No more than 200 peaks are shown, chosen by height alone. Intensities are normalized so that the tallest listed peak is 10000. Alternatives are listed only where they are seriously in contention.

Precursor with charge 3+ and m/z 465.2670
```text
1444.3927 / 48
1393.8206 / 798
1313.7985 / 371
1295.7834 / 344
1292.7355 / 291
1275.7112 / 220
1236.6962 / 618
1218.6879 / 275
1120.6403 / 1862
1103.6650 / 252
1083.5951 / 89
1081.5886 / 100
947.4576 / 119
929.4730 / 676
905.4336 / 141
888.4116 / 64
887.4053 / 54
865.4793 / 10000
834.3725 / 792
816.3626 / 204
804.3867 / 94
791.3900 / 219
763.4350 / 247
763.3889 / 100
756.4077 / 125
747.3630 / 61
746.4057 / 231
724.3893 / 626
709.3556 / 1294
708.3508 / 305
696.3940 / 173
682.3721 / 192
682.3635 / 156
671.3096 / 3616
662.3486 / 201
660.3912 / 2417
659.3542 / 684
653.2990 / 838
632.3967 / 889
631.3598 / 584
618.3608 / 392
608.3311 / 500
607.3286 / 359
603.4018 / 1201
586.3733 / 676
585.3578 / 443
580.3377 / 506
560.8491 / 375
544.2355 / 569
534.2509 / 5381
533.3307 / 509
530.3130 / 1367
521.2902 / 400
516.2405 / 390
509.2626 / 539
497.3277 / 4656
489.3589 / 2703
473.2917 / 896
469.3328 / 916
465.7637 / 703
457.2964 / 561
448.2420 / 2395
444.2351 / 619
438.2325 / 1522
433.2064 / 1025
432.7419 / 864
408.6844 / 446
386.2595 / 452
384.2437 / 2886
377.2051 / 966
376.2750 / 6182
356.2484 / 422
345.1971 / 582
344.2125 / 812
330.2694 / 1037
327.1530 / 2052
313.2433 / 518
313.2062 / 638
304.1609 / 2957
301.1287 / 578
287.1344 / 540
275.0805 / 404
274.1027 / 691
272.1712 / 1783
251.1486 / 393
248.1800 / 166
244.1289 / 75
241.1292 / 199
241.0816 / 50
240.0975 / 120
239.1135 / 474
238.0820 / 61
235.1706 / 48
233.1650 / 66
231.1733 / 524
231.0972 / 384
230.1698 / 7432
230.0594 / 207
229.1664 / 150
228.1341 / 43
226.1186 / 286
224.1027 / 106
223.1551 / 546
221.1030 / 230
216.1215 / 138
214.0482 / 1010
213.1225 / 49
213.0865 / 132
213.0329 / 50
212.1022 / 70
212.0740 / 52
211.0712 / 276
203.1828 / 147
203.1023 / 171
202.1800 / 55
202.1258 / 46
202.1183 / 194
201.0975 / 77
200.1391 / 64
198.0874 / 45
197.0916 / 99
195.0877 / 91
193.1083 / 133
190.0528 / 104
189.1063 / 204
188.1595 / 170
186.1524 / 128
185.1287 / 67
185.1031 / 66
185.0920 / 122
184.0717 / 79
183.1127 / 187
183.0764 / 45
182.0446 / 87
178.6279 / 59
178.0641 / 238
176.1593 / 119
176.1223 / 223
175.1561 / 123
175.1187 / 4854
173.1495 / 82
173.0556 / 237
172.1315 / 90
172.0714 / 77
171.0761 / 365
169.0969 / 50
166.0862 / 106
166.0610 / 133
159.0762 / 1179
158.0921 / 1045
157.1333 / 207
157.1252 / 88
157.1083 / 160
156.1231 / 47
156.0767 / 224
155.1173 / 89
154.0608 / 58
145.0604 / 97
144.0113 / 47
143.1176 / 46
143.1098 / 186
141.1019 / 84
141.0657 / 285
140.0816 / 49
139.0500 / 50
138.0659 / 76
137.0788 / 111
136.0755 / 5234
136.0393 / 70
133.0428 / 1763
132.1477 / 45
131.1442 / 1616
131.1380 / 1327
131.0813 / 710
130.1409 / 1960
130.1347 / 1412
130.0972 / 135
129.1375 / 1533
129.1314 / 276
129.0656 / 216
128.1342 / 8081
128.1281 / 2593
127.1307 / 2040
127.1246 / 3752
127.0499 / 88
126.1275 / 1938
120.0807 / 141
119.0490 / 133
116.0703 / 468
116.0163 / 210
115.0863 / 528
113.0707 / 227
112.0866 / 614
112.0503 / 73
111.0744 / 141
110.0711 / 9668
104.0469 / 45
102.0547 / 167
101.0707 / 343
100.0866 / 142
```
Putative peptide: TGDK[+229.1629]C[+57.0215]NLK[+229.1629], 90%
Mods: a TMT 6/10/11-plex tag on K4, carbamidomethylation on C5 and a TMT 6/10/11-plex tag on K8; Bond coverage: 7 of 7; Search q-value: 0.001; Source protein: Oxysterol-binding protein 1 (OSBP, P22059); Protein positions: 605-612; Residues the ladder does not order: none
Explained peaks: tag reporter = 128.13, cleaved tag = 230.17, y1 = 376.28, tag reporter = 127.12, y2 = 489.36, tag reporter = 128.13, tag reporter = 127.13, tag reporter = 130.14, tag reporter = 126.13, immonium C(cam) = 133.04, tag reporter = 131.14, tag reporter = 129.14, tag reporter = 130.13, tag reporter = 131.14, y3 = 603.40, b2 = 159.08, b3 = 274.10, y3-NH3 = 586.37, b4 = 631.36, cleaved tag M+1 = 231.17, y6^2 = 618.36, y5^2 = 560.85, y7 = 1292.74, b2-H2O = 141.07, tag reporter = 129.13, y6-NH3 = 1218.69, y5-NH3 = 1103.67, y4 = 763.44, y4-NH3 = 746.41, y7-NH3 = 1275.71, b5 = 791.39, b6 = 905.43, b6-NH3 = 888.41, tag reporter M+1 = 132.15

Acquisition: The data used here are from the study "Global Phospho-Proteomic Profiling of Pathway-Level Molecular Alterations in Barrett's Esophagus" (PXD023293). Sample species: Homo sapiens. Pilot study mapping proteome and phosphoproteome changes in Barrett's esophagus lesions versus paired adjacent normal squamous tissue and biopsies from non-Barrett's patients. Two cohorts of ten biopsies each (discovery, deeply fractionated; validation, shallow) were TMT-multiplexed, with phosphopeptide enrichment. Experimental condition: material: esophageal biopsy; multiplexed: Barrett's esophagus, paired adjacent normal and non-Barrett's control biopsies. Digestion of the proteins employed trypsin. The instrument used was Q Exactive HF-X. Peaks come from MaxQuant's processed lists, in which most multiply charged fragments are given as 1+.